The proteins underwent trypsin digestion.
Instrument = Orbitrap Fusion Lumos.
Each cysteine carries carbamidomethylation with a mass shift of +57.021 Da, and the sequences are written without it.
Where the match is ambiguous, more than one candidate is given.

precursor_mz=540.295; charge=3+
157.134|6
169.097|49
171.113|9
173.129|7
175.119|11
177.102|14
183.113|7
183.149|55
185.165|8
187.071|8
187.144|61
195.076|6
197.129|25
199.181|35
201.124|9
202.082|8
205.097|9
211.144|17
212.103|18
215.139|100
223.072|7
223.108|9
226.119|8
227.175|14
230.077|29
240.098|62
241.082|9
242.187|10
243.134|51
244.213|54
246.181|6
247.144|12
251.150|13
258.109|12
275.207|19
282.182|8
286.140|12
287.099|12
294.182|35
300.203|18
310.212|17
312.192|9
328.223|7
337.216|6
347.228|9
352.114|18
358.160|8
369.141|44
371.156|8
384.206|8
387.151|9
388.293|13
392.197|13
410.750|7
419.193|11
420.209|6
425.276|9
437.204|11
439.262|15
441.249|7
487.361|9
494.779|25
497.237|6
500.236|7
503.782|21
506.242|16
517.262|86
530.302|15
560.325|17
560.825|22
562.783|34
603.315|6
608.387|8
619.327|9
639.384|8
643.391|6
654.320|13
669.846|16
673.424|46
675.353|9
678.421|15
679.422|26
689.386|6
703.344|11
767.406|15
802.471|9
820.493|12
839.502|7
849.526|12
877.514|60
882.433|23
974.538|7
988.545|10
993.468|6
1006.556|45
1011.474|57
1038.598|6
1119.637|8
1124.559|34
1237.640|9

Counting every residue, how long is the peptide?
It contains 14 residues.

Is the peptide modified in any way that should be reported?
No, nothing to report.

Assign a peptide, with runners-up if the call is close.
- EQEIIEGFGEVIKK	confident

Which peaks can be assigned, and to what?
y2 (275.207), y3 (388.293), y4 (487.361), y6 (673.424), y6^2+ (337.216), y7 (820.493), y7^2+ (410.750), y8 (877.514), y8^2+ (439.262), y9 (1006.556), y9^2+ (503.782), y10 (1119.637), y10^2+ (560.325), b2 (258.109), b3 (387.151), b4 (500.236), y9-H2O (988.545), y9-H2O^2+ (494.779), b2-H2O (240.098), b2-NH3 (241.082), b3-H2O (369.141), internal GEV (286.140), y10^2+ iso1 (560.825)